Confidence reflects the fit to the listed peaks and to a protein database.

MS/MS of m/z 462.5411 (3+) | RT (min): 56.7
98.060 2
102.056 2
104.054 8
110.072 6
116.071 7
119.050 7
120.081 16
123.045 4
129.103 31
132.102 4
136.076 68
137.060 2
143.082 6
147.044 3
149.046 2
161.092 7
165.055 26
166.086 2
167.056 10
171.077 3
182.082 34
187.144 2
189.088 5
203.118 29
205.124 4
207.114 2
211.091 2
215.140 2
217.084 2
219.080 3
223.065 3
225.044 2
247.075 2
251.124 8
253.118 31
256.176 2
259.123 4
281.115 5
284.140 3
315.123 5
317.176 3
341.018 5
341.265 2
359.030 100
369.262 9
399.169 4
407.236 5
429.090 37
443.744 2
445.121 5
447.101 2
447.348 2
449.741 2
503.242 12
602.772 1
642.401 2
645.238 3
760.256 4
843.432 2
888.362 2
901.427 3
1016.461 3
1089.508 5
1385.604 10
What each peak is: 182.082 y1 +Y; 189.088 b2 +ST; 843.432 b7; 1089.508 b9 +MD; 602.772 b10^2 +D; 171.077 b2-18; 161.092 a2; 1385.604 p; 399.169 internal PWD; 645.238 internal PWDMD; 104.054 M immonium; 136.076 Y immonium
Sequence: STKKPWDMDDY
Conf.: 0.99
Chemical formula: C61H88N14O21S | Precursor mass error: +3.3 ppm | Explained intensity: 26% | Bond coverage: 4 of 10 | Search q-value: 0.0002 | Organism: Homo sapiens | Observed mass: 1384.601 Da | Residues whose order the peaks leave open: S1-T2, K3-D7, M8-D9

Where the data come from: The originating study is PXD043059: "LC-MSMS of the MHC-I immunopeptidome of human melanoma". Organism: Homo sapiens. Sample conditions: extract: MHC class I immunoprecipitated peptides. No enzymatic digestion preceded the measurement of these peptides. What were the spectra measured on? orbitrap.